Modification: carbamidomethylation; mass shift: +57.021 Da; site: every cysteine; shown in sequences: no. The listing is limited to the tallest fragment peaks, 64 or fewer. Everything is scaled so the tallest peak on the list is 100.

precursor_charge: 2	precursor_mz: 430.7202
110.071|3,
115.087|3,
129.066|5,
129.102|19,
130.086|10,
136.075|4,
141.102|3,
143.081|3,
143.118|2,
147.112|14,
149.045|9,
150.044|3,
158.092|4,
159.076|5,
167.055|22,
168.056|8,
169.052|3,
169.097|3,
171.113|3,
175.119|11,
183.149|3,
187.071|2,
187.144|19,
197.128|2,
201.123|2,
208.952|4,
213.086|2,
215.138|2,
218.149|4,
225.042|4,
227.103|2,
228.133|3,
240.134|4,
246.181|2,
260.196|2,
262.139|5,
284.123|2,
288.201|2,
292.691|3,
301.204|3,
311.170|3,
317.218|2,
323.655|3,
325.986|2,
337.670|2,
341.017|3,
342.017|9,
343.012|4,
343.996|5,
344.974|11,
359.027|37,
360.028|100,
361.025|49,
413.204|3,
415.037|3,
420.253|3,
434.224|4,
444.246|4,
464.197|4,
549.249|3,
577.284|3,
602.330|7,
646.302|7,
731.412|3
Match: TIPDATDK, probable
Elemental formula: C36H61N9O15
Matched intensity: 18%
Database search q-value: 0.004
Neutral mass: 859.426 Da
Residues whose order the peaks leave open: T1-I2, A5-T6
Labelled peaks: 147.112 [y_1], 262.139 [y_2], 434.224 [y_4], 549.249 [y_5], 646.302 [y_6], 323.655 [y_6 2+], 215.138 [b_2], 129.102 [y_1-H2O], 130.086 [y_1-NH3], 197.128 [b_2-H2O], 187.144 [a_2]

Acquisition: Enzymatic digestion was performed using trypsin. Setup: Q Exactive, HCD.